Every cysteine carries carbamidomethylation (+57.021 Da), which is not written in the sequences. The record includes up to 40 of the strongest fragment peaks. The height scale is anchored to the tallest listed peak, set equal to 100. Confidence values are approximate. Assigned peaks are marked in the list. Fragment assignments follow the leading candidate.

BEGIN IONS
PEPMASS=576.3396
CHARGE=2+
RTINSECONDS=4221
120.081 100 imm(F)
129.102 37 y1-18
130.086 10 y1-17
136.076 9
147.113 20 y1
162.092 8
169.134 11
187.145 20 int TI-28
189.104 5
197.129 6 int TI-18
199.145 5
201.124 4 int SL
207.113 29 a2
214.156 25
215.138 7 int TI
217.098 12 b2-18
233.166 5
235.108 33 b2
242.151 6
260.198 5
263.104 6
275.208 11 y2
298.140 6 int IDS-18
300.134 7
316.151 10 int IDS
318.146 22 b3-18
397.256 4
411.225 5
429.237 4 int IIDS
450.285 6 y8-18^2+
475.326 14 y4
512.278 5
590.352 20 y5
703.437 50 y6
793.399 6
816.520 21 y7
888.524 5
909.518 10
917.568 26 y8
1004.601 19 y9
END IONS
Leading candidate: FSTIIDSLKK, probability 99%
Error: +4.2 ppm
Matched intensity: 79%
Cleavages seen: 8 of 9
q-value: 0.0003
Source protein: Serpin domain-containing protein (693100, A0A8R2QXL9)
Position in protein: 143-152
Precursor neutral mass: 1150.665 Da

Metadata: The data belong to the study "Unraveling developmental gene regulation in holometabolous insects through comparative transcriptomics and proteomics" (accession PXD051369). Sample organism: Bombyx mori. Experimental condition: material: whole animal; time: pupa, day 3 post-pupation; stage: pupa. Digestion of the proteins employed trypsin. Fragmentation was carried out by HCD, with Orbitrap Exploris 480 as the instrument.